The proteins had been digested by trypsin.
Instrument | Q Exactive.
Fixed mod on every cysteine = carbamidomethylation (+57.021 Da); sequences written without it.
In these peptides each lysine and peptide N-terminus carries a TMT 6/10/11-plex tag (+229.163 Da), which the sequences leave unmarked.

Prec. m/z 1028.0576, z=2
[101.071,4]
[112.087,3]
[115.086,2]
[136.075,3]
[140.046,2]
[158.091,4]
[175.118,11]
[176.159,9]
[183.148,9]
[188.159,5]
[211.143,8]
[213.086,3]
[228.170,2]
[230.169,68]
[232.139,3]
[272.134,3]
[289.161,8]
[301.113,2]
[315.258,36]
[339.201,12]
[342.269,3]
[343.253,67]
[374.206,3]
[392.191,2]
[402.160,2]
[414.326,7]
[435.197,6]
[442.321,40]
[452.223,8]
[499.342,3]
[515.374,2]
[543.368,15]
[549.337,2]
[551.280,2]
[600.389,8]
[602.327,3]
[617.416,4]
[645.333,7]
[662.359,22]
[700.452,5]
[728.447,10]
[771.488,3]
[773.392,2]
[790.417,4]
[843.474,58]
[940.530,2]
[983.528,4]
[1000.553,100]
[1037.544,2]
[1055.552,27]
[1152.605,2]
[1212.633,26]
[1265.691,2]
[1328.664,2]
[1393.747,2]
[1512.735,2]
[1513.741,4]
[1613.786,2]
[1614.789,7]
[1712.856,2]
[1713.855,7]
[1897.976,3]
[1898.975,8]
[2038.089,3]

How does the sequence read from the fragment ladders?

A precursor at m/z 1028.0576 with charge 2+ means a neutral mass of 2054.101 Da.

y ions in order from the C-terminus, measured from water plus a proton (19.018):
y1 175.118: +156.100 = R
y2 232.139: +57.021 = G
y3 289.161: +57.022 = G
y4 452.223: +163.062 = Y
y6 662.359: +210.136 = a gap that fits L/I + P (order open)
y7 790.417: +128.058 = Q
y9 1000.553: +210.136 = a gap that fits L/I + P (order open)
y11 1212.633: +212.080 = a gap that fits D + P (order open)
y(n) 1512.735: +300.102 = a stretch of undetermined residues
y(n) 1613.786: +101.051 = T
y(n) 1712.856: +99.070 = V
MH+ minus the last y ion: 342.25 = L/I with the terminal +229.16

In the b series, reading runs from the N-terminus and begins at a proton (1.007):
b1 343.253: +342.246 = L/I with the terminal +229.16
b2 442.321: +99.068 = V
b3 543.368: +101.047 = T
b4 600.389: +57.021 = G
b5 728.447: +128.058 = Q
b6 843.474: +115.027 = D
b7 940.530: +97.056 = P
b8 1055.552: +115.022 = D
b9 1152.605: +97.053 = P
b10 1265.691: +113.086 = L/I
b11 1393.747: +128.056 = Q

Result: LVTGQDPDPLQ[210.136]YGGR, incomplete where a mass is shown. L stands for leucine or isoleucine, which have the same mass.

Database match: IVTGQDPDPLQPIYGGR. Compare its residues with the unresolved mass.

210.136 = PI (calculated 210.137)
Whole peptide: calculated 2054.100 Da, measured 2054.101.

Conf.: 99%
Peaks accounted for: 101.071 -> Imm-Q | 112.087 -> Imm-R-NH3 | 136.075 -> Imm-Y | 158.091 -> y1-NH3 | 175.118 -> y1 | 183.148 -> internal PL-CO | 211.143 -> internal PL | 213.086 -> internal DP | 230.169 -> intact tag | 232.139 -> y2 | 272.134 -> y3-NH3 | 289.161 -> y3 | 301.113 -> internal GQD | 315.258 -> a1 | 339.201 -> internal PLQ | 343.253 -> b1 | 374.206 -> internal PIY | 402.160 -> internal TGQD | 414.326 -> a2 | 435.197 -> y4-NH3 | 442.321 -> b2 | 452.223 -> y4 | 515.374 -> a3 | 543.368 -> b3 | 549.337 -> internal PLQPI | 551.280 -> internal PDPLQ | 600.389 -> b4 | 645.333 -> y6-NH3 | 662.359 -> y6 | 700.452 -> a5 | 728.447 -> b5 | 773.392 -> y7-NH3 | 790.417 -> y7 | 843.474 -> b6 | 940.530 -> b7 | 983.528 -> y9-NH3 | 1000.553 -> y9 | 1037.544 -> b8-H2O | 1055.552 -> b8 | 1152.605 -> b9 | 1212.633 -> y11 | 1265.691 -> b10 | 1393.747 -> b11 | 1512.735 -> y14 | 1613.786 -> y15 | 1712.856 -> y16